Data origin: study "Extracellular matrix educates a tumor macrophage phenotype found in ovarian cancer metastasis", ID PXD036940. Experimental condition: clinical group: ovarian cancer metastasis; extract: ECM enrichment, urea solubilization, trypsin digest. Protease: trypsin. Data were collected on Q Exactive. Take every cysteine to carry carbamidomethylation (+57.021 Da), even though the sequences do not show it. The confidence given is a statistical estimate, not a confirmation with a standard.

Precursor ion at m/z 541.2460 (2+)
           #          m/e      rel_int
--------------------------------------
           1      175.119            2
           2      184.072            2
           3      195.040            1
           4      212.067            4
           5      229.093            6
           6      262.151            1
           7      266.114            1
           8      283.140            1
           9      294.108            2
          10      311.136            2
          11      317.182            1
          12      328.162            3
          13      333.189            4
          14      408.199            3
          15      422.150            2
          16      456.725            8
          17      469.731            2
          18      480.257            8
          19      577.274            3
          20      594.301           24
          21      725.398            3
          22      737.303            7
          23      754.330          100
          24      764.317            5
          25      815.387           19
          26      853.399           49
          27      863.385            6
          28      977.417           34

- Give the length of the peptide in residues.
  The peptide is 9 residues long.

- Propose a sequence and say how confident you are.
  NNVCNFASR, 0.99

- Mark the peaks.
  175.119 -> y1, 262.151 -> y2, 333.189 -> y3, 480.257 -> y4, 594.301 -> y5, 754.330 -> y6, 853.399 -> y7, 229.093 -> b2, 328.162 -> b3, 577.274 -> y5-NH3, 737.303 -> y6-NH3, 212.067 -> b2-NH3, 311.136 -> b3-NH3, 422.150 -> CNF internal

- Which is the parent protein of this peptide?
  Collagen alpha-1(IV) chain (COL4A1, P02462), residues 1508 to 1516 (not unique: other genes encoding it, 1).

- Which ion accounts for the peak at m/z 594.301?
  m/z 594.301 represents y5, namely the last 5 residues (NFASR), charge 1+.

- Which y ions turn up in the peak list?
  y1, y2, y3, y4, y5, y6 and y7.